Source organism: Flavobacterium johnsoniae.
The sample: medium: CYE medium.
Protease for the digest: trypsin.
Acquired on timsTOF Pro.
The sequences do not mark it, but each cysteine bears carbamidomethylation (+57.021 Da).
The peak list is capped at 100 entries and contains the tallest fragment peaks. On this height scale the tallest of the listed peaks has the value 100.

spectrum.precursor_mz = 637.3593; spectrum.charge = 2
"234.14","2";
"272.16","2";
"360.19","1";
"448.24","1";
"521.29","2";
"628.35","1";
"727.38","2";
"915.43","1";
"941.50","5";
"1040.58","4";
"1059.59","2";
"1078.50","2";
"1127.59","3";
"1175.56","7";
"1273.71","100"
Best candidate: TIGSRPLTDVSK (confidence 99%)
Modifications: none | Calculated monoisotopic mass: 1272.7038 Da | Intensity explained: 90% | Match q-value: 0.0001 | Precursor neutral mass: 1272.704 Da | Residues whose order the peaks leave open: T1-I2, S4-T8
Annotation: 234.14: y2, 272.16: b3, 448.24: y4, 521.29: y10-H2O++, 628.35: p-H2O++, 941.50: b9, 1040.58: b10, 1059.59: y10, 1127.59: b11, 1273.71: p